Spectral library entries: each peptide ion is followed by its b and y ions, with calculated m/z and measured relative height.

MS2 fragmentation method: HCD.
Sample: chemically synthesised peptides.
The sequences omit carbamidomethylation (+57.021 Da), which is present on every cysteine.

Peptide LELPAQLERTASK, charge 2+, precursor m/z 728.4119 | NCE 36
1. 147.113; 10 "y1"
2. 234.145; 8 "y2"
3. 243.134; 96 "b2"
4. 305.182; 1 "y3"
5. 356.218; 4 "b3"
6. 406.230; 1 "y4"
7. 466.762; 5 "y8++"
8. 502.280; 8 "y9++"
9. 550.807; 66 "y10++"
10. 562.331; 10 "y5"
11. 607.349; 14 "y11++"
12. 691.373; 14 "y6"
13. 804.457; 25 "y7"
14. 932.516; 23 "y8"
15. 1003.553; 33 "y9"
16. 1100.606; 100 "y10"
17. 1151.642; 2 "b10"
18. 1213.690; 10 "y11"
19. 1309.711; 1 "b12"

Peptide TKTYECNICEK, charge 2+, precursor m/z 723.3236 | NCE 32
1. 147.113; 13 "y1"
2. 230.150; 100 "b2"
3. 276.155; 12 "y2"
4. 312.155; 1 "b5++"
5. 331.198; 28 "b3"
6. 436.186; 63 "y3"
7. 449.192; 1 "b7++"
8. 476.697; 1 "y7++"
9. 494.261; 5 "b4"
10. 505.734; 1 "b8++"
11. 549.270; 15 "y4"
12. 558.228; 1 "y8++"
13. 585.750; 1 "b9++"
14. 608.752; 1 "y9++"
15. 623.304; 4 "b5"
16. 663.313; 13 "y5"
17. 672.800; 17 "y10++"
18. 783.334; 2 "b6"
19. 823.344; 31 "y6"
20. 897.377; 4 "b7"
21. 952.386; 31 "y7"
22. 1010.461; 5 "b8"
23. 1115.450; 41 "y8"
24. 1170.492; 2 "b9"
25. 1216.497; 81 "y9"
26. 1299.534; 2 "b10"
27. 1344.592; 1 "y10"

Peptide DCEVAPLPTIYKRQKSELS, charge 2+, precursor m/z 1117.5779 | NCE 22
1. 276.065; 7 "b2"
2. 405.107; 15 "b3"
3. 504.176; 27 "b4"
4. 575.213; 23 "b5"
5. 725.407; 5 "y12++"
6. 785.350; 11 "b7"
7. 830.475; 42 "y14++"
8. 847.463; 7 "y7"
9. 865.994; 34 "y15++"
10. 900.477; 28 "b15++"
11. 915.528; 11 "y16++"
12. 943.993; 5 "b16++"
13. 975.558; 7 "y8"
14. 980.049; 11 "y17++"
15. 1008.515; 28 "b17++"
16. 1060.064; 100 "y18++"
17. 1065.057; 85 "b18++"
18. 1096.534; 7 "b10"
19. 1138.621; 9 "y9"

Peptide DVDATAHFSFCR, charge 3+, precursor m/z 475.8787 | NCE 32
1. 175.119; 64 "y1"
2. 215.103; 28 "b2"
3. 330.130; 5 "b3"
4. 335.150; 5 "y2"
5. 427.192; 74 "y6++"
6. 462.711; 25 "y7++"
7. 482.218; 9 "y3"
8. 513.235; 24 "y8++"
9. 548.753; 28 "y9++"
10. 569.250; 59 "y4"
11. 606.267; 96 "y10++"
12. 716.318; 100 "y5"
13. 853.377; 50 "y6"
14. 924.414; 20 "y7"
15. 1025.462; 6 "y8"

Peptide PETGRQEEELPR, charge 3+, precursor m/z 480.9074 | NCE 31
1. 175.119; 5 "y1"
2. 227.103; 15 "b2"
3. 272.172; 6 "y2"
4. 328.150; 1 "b3"
5. 385.256; 5 "y3"
6. 399.691; 3 "b7++"
7. 514.298; 6 "y4"
8. 557.286; 11 "y9++"
9. 607.810; 100 "y10++"
10. 643.341; 4 "y5"
11. 672.331; 98 "y11++"

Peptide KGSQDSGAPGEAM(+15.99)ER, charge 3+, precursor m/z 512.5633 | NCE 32
1. 175.119; 5 "y1"
2. 186.124; 1 "b2"
3. 261.621; 1 "y4++"
4. 273.156; 1 "b3"
5. 304.162; 2 "y2"
6. 326.142; 1 "y5++"
7. 330.651; 1 "b7++"
8. 366.170; 1 "b8++"
9. 401.214; 2 "b4"
10. 403.179; 100 "y7++"
11. 438.698; 1 "y8++"
12. 451.197; 5 "y3"
13. 516.241; 4 "b5"
14. 522.234; 15 "y4"
15. 603.273; 3 "b6"
16. 651.277; 10 "y5"
17. 660.295; 34 "b7"
18. 708.298; 38 "y6"
19. 731.332; 56 "b8"
20. 805.351; 23 "y7"
21. 885.406; 3 "b10"
22. 1014.449; 1 "b11"

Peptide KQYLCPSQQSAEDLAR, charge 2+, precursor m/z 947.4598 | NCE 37
1. 175.119; 17 "y1"
2. 246.156; 5 "y2"
3. 257.161; 10 "b2"
4. 359.240; 37 "y3"
5. 420.224; 8 "b3"
6. 474.267; 9 "y4"
7. 533.308; 7 "b4"
8. 674.347; 6 "y6"
9. 693.339; 6 "b5"
10. 761.379; 9 "y7"
11. 889.437; 7 "y8"
12. 1017.496; 6 "y9"
13. 1104.528; 13 "y10"
14. 1201.581; 100 "y11"
15. 1361.611; 46 "y12"
16. 1474.695; 21 "y13"
17. 1637.759; 16 "y14"

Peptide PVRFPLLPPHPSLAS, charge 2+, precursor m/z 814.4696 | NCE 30
1. 197.128; 4 "b2"
2. 353.230; 14 "b3"
3. 412.263; 7 "b7++"
4. 460.789; 25 "b8++"
5. 474.256; 41 "y5"
6. 500.298; 6 "b4"
7. 509.316; 9 "b9++"
8. 577.845; 35 "b10++"
9. 611.315; 7 "y6"
10. 669.888; 24 "b12++"
11. 710.435; 10 "b6"
12. 726.430; 21 "b13++"
13. 761.948; 22 "b14++"
14. 805.420; 78 "y8"
15. 823.519; 100 "b7"
16. 920.572; 7 "b8"
17. 1128.641; 5 "y11"
18. 1154.683; 81 "b10"

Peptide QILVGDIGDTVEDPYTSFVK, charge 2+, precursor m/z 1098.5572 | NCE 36
1. 147.113; 11 "y1"
2. 242.150; 84 "b2"
3. 246.181; 11 "y2"
4. 355.234; 56 "b3"
5. 393.250; 15 "y3"
6. 454.302; 6 "b4"
7. 480.282; 23 "y4"
8. 581.329; 27 "y5"
9. 626.351; 3 "b6"
10. 744.393; 6 "y6"
11. 841.445; 100 "y7"
12. 956.472; 12 "y8"
13. 1085.515; 10 "y9"
14. 1184.583; 4 "y10"
15. 1285.631; 5 "y11"
16. 1400.658; 3 "y12"
17. 1457.679; 8 "y13"
18. 1570.764; 4 "y14"

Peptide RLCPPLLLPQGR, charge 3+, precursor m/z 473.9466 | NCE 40
1. 175.119; 24 "y1"
2. 215.615; 12 "b3++"
3. 229.130; 15 "y4++"
4. 232.140; 7 "y2"
5. 264.142; 11 "b4++"
6. 270.192; 3 "b2"
7. 312.668; 5 "b5++"
8. 360.199; 14 "y3"
9. 430.223; 75 "b3"
10. 457.252; 100 "y4"
11. 527.276; 7 "b4"
12. 570.336; 19 "y5"
13. 683.420; 20 "y6"
14. 737.413; 36 "b6"
15. 796.504; 3 "y7"
16. 850.497; 21 "b7"

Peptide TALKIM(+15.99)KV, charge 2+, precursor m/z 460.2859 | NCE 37
1. 118.086; 17 "y1"
2. 173.092; 100 "b2"
3. 246.181; 42 "y2"
4. 286.176; 6 "b3"
5. 317.701; 6 "y5++"
6. 393.217; 40 "y3"
7. 506.301; 27 "y4"
8. 527.355; 15 "b5"
9. 634.396; 37 "y5"
10. 747.480; 25 "y6"
11. 818.517; 9 "y7"

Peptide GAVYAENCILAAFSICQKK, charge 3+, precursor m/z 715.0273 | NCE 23
1. 129.066; 3 "b2"
2. 147.113; 1 "y1"
3. 228.134; 33 "b3"
4. 391.198; 8 "b4"
5. 462.235; 8 "b5"
6. 526.781; 1 "y9++"
7. 563.297; 2 "y4"
8. 583.324; 1 "y10++"
9. 591.277; 2 "b6"
10. 639.866; 1 "y11++"
11. 705.320; 1 "b7"
12. 719.881; 5 "y12++"
13. 763.413; 2 "y6"
14. 776.902; 18 "y13++"
15. 841.424; 42 "y14++"
16. 876.942; 87 "y15++"
17. 910.482; 2 "y7"
18. 958.474; 100 "y16++"
19. 981.519; 2 "y8"
20. 1008.008; 6 "y17++"
21. 1052.556; 2 "y9"
22. 1165.640; 2 "y10"

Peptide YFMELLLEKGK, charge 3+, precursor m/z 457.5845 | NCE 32
1. 147.113; 12 "y1"
2. 204.134; 30 "y2"
3. 287.682; 7 "y5++"
4. 311.139; 34 "b2"
5. 332.229; 52 "y3"
6. 344.224; 5 "y6++"
7. 400.766; 6 "y7++"
8. 442.180; 7 "b3"
9. 461.272; 55 "y4"
10. 465.287; 9 "y8++"
11. 530.807; 24 "y9++"
12. 571.222; 13 "b4"
13. 574.356; 100 "y5"
14. 604.341; 10 "y10++"
15. 684.306; 5 "b5"
16. 687.440; 65 "y6"
17. 800.524; 54 "y7"
18. 929.567; 43 "y8"
19. 1060.607; 6 "y9"

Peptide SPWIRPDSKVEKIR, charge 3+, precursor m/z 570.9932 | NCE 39
1. 175.119; 87 "y1"
2. 185.092; 22 "b2"
3. 273.174; 2 "y4++"
4. 288.203; 8 "y2"
5. 322.708; 6 "y5++"
6. 371.171; 8 "b3"
7. 386.756; 3 "y6++"
8. 416.298; 27 "y3"
9. 430.272; 11 "y7++"
10. 484.255; 3 "b4"
11. 536.311; 10 "y9++"
12. 545.341; 48 "y4"
13. 583.819; 3 "b10++"
14. 614.362; 10 "y10++"
15. 640.357; 5 "b5"
16. 644.409; 45 "y5"
17. 670.904; 42 "y11++"
18. 763.944; 100 "y12++"
19. 772.504; 2 "y6"
20. 812.470; 9 "y13++"
21. 852.436; 15 "b7"
22. 859.536; 14 "y7"
23. 1071.616; 16 "y9"